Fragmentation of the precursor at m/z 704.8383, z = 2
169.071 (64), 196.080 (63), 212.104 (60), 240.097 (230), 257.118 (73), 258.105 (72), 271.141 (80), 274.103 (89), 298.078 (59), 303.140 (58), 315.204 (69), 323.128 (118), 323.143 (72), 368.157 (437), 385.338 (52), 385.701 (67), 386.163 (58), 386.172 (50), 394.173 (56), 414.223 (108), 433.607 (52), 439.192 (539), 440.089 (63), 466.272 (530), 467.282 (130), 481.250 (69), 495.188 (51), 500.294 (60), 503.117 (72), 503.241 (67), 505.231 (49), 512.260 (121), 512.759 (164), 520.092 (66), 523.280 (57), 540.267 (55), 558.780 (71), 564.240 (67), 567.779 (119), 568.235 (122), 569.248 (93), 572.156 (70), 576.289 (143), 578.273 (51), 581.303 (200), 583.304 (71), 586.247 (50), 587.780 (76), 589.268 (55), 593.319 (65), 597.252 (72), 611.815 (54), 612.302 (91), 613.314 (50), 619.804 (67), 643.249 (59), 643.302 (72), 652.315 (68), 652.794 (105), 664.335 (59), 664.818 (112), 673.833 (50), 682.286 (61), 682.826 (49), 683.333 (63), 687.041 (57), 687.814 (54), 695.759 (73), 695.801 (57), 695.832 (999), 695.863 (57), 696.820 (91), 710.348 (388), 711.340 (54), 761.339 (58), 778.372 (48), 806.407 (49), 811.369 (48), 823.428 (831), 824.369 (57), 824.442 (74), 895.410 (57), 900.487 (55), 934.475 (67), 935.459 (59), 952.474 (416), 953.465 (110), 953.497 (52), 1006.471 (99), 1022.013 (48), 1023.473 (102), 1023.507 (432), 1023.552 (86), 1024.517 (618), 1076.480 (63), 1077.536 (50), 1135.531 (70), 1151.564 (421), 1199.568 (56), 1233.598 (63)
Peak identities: 240.097 [b2-H2O], 258.105 [b2], 271.141 [internal-AQA], 368.157 [b3-H2O], 386.163 [b3], 439.192 [b4-H2O], 466.272 [y3], 512.260 [y8 2+], 564.240 [internal-EDYR], 567.779 [y9-NH3 2+], 568.235 [b5-H2O], 576.289 [y9 2+], 581.303 [y4], 586.247 [b5], 611.815 [y10 2+], 695.832 [p-H2O 2+], 710.348 [y5], 806.407 [y6-NH3], 823.428 [y6], 934.475 [y7-H2O], 935.459 [y7-NH3], 952.474 [y7], 1006.471 [y8-NH3], 1023.507 [y8], 1151.564 [y9]
Best match: E(cam)AQAELEDYRK (uncertain, 60%) or (cam)-EAQAELEDYRK (outside chance, 15%)
These differ only in where the modification sits.

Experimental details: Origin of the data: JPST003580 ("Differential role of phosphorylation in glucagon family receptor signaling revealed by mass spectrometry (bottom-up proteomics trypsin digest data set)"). In terms of species, the sample is from Homo sapiens. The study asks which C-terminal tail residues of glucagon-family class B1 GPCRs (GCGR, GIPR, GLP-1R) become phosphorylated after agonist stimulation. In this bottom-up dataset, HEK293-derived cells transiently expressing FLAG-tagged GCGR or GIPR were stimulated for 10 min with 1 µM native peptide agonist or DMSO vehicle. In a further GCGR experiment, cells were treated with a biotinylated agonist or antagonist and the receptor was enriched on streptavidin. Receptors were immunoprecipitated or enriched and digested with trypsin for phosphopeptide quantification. Sample details: strain: FreeStyle 293-F; material: cells; treatment: glucagon (1-29); dose: 1 µM; time: 10 min. Digest: trypsin.